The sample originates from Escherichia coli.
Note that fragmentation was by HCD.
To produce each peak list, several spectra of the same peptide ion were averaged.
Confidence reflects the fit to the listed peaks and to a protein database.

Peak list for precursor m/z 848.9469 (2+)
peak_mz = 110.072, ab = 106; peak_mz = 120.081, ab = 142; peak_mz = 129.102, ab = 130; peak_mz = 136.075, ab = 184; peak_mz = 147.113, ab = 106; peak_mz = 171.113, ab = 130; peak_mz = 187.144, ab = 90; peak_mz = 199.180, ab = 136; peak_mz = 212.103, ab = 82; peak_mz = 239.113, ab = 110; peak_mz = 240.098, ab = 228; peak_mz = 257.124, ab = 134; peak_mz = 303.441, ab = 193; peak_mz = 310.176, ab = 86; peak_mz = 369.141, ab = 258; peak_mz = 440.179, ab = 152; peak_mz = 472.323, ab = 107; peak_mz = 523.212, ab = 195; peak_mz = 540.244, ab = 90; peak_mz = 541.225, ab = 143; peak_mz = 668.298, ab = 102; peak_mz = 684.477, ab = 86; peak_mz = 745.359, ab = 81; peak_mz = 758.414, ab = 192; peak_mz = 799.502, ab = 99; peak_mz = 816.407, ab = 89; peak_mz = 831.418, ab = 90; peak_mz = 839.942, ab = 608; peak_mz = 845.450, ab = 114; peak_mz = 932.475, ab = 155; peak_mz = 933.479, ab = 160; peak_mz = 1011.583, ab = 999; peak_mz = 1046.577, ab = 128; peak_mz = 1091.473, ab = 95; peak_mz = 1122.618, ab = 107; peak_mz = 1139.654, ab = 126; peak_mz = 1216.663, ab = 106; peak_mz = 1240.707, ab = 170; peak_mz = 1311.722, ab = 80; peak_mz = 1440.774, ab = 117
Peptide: QQEATQPDDVIRIAL
Conf.: 99%
Modifications: none | Chemical formula: C72H121N21O26 | Calculated mass: 1695.8792 Da | Backbone bonds with an ion: 6 of 14 | From protein: Uncharacterized protein YncE (yncE, P76116) | Location: 339-353
Assignments:
239.113 → b2-H2O
240.098 → b2-NH3
257.124 → b2
369.141 → b3-NH3
440.179 → b4-NH3
472.323 → y4
540.244 → b5-H2O
541.225 → b5-NH3
668.298 → b6-H2O
684.477 → y6
799.502 → y7
839.942 → precursor-H2O++
1011.583 → y9
1122.618 → y10-NH3
1311.722 → y12
1440.774 → y13